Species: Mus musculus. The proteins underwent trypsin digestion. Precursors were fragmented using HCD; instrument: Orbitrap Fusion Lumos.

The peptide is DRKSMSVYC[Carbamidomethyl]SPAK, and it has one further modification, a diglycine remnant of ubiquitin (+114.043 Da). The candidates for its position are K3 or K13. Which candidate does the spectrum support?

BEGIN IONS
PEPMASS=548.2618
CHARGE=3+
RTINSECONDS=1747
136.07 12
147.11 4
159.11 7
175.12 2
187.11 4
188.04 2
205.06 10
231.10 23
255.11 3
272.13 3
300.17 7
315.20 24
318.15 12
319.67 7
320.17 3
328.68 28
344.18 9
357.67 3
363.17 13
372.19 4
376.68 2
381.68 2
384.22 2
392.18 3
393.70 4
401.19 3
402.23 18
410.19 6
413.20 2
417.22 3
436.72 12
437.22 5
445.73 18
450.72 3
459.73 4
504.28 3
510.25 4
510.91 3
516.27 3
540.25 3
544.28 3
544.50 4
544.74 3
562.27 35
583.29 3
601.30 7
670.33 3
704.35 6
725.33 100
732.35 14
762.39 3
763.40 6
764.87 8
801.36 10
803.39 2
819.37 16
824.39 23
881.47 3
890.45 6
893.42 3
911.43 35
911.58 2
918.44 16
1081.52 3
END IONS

K3 is the modified position, so the peptide reads DRK[GG]SMSVYC[Carbamidomethyl]SPAK. Ion(s) y5 at 562.27, y6 at 725.33 and y8 at 911.43: match for K3, no match for K13.

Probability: 0.99
Annotation:
m/z 147.11: y1
m/z 315.20: y3
m/z 402.23: y4
m/z 562.27: y5
m/z 725.33: y6
m/z 363.17: y6++
m/z 824.39: y7
m/z 911.43: y8
m/z 272.13: b2
m/z 601.30: b4
m/z 732.35: b5
m/z 819.37: b6
m/z 410.19: b6++
m/z 918.44: b7
m/z 459.73: b7++
m/z 1081.52: b8
m/z 384.22: y4-H2O
m/z 893.42: y8-H2O
m/z 255.11: b2-NH3
m/z 583.29: b4-H2O
m/z 357.67: b5-H2O++
m/z 801.36: b6-H2O
m/z 401.19: b6-H2O++
m/z 450.72: b7-H2O++
m/z 704.35: a5
m/z 890.45: a7
m/z 159.11: int. SV-CO
m/z 187.11: int. SV
m/z 318.15: int. MSV
m/z 136.07: immonium Y